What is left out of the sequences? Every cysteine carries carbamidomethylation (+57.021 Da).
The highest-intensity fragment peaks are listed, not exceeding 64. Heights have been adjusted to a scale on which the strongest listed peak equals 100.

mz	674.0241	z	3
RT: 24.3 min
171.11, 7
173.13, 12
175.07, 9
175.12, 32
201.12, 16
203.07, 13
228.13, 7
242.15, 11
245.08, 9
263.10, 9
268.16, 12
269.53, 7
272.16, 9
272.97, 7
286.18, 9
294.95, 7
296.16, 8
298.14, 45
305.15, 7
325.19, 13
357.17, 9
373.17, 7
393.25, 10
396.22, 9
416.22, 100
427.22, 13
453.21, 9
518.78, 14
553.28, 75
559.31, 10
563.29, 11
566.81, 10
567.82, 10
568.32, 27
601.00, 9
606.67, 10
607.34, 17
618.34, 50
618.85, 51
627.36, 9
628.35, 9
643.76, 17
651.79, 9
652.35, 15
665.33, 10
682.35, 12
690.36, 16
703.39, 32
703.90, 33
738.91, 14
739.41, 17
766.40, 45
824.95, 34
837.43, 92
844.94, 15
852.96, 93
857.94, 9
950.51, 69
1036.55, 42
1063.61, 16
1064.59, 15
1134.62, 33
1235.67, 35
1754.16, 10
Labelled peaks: internal LG at 171.11; internal SL-CO at 173.13; a2 at 175.07; y1 at 175.12; internal SL at 201.12; b2 at 203.07; internal LGG at 228.13; internal AK[Acetyl] at 242.15; b3-H2O at 298.14; b4 at 373.17; y4 at 416.22; y5 at 553.28; y11-NH3^2 at 559.31; y11^2 at 567.82; y18^3 at 606.67; y12^2 at 618.34; y12^2 isotope at 618.85; y6 at 652.35; y13^2 at 703.39; y13^2 isotope at 703.90; y14^2 at 738.91; y14^2 isotope at 739.41; y7 at 766.40; y8 at 837.43; y17^2 at 852.96; y9 at 950.51; y10 at 1063.61; y11 at 1134.62; y12 at 1235.67
Top candidate: DSLGGNAK[Acetyl]TAIIANVHPGSR (confidence 99%)
Modified residues: acetylation on K8; Formula: C85H142N28O29; Backbone bonds with an ion: 15 of 19; Species: Homo sapiens; Observed mass: 2019.050 Da; Order not fixed by the main ion series: D1-S2, G5-N6, P17-S19

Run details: Species sampled: Homo sapiens. The sample: run type: fraction series; strain: Jurkat; material: cell lysate; extract: ubiquitinated peptides (COFRADIC enrichment); method: Q Exactive. Proteins were cut into peptides with trypsin. For these spectra the fragmentation method was HCD.